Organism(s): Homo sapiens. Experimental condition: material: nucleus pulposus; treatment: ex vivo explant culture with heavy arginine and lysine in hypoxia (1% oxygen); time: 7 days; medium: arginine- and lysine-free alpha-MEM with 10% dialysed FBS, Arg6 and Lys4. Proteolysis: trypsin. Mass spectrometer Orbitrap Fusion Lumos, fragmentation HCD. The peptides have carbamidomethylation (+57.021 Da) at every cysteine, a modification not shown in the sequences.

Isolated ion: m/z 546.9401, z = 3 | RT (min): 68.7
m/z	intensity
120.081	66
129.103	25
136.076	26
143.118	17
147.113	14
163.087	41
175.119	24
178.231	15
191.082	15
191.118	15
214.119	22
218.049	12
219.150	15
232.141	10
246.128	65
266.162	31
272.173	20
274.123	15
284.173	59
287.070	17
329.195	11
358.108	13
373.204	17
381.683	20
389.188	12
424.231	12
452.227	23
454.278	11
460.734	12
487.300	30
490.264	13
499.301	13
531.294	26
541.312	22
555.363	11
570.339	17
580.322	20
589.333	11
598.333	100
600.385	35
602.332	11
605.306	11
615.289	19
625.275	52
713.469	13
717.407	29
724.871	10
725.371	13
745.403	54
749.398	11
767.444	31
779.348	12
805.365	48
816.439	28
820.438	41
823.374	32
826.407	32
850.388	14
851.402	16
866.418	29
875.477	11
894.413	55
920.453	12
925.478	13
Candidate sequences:
#1 [Carbamyl]-FYRDPTAFGSGIHK (prob. 85%)
#2 something else (prob. 15%)
Modifications: carbamylation on the N-terminus
Formula: C75H107N21O21
Calculated mass: 1637.7950 Da
Bond coverage: 9 of 13
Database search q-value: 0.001
Source protein: Hyaluronan and proteoglycan link protein 1 (HAPLN1, P10915)
Location: 63-76
Measured neutral mass: 1637.798 Da
What each peak is: 120.081 -> imm F | 129.103 -> y1-H2O | 136.076 -> imm Y | 147.113 -> y1 | 163.087 -> a1 | 191.082 -> b1 | 266.162 -> y2-H2O | 284.173 -> y2 | 373.204 -> y7++ | 454.278 -> y4 | 541.312 -> y5 | 580.322 -> y6-H2O | 598.333 -> y6 | 625.275 -> b4 | 724.871 -> y13++ | 725.371 -> y13++ isotope | 745.403 -> y7 | 805.365 -> b6-H2O | 816.439 -> y8 | 823.374 -> b6 | 866.418 -> a7 | 894.413 -> b7